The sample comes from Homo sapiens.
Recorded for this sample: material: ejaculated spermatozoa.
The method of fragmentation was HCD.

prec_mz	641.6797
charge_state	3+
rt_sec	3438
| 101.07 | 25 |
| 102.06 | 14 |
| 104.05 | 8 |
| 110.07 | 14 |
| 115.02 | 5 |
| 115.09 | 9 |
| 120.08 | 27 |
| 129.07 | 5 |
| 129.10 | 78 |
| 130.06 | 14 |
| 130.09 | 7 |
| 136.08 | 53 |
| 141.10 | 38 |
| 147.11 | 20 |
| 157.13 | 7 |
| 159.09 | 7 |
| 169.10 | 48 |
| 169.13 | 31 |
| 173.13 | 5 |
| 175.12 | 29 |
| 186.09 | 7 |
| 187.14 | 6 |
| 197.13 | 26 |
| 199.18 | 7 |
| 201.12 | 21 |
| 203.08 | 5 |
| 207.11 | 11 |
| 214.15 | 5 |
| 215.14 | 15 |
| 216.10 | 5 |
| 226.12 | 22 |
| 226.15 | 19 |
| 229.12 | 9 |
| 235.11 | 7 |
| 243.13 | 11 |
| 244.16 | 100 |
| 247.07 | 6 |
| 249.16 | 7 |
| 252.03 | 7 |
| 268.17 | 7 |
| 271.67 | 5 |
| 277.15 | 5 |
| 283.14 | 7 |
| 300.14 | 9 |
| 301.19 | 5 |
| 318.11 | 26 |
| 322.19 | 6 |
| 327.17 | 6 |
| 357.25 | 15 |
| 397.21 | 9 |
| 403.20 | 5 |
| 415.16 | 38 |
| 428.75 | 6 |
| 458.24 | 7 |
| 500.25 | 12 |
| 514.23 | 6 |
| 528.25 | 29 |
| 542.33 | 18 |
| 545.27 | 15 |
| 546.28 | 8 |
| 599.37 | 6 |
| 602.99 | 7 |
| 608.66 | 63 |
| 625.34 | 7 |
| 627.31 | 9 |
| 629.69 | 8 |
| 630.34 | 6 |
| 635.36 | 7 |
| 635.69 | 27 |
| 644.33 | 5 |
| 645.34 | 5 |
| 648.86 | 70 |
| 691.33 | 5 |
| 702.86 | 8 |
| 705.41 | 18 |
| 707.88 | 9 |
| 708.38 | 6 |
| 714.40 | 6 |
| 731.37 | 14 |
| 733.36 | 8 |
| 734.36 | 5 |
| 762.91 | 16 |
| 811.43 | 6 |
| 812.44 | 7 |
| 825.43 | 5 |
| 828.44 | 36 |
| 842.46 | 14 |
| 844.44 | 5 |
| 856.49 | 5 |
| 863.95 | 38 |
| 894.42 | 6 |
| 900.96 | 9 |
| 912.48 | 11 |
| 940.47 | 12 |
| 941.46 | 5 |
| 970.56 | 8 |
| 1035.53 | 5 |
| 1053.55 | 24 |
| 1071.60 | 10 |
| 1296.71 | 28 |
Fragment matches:
101.07 imm Q
102.06 imm E
104.05 imm M
129.10 y1-H2O
130.09 y1-NH3
147.11 y1
169.13 a2
197.13 b2
226.15 y2-H2O
244.16 y2
268.17 b3
300.14 PAM internal
318.11 AMD internal
327.17 PQT internal
357.25 y3
415.16 PAMD internal
514.23 b5
528.25 PAMDI internal
599.37 y5
608.66 y16^3
627.31 b6
648.86 y11^2
705.41 y12^2
714.40 y6
762.91 y13^2
825.43 y7-NH3
828.44 y14^2
842.46 y7
863.95 y15^2
912.48 y16^2
970.56 y8
1071.60 y9
1296.71 y11
Sequence: VPAMDIPQTKQDLELPK
Confidence in the match: confident
Elemental formula: C85H143N21O27S; Calculated mass: 1922.0183 Da; Precursor error: -0.5 ppm; Matched intensity: 52%; Organism: Homo sapiens; Observed mass: 1922.017 Da; Stretches of unproven order: P7-Q8, L13-E14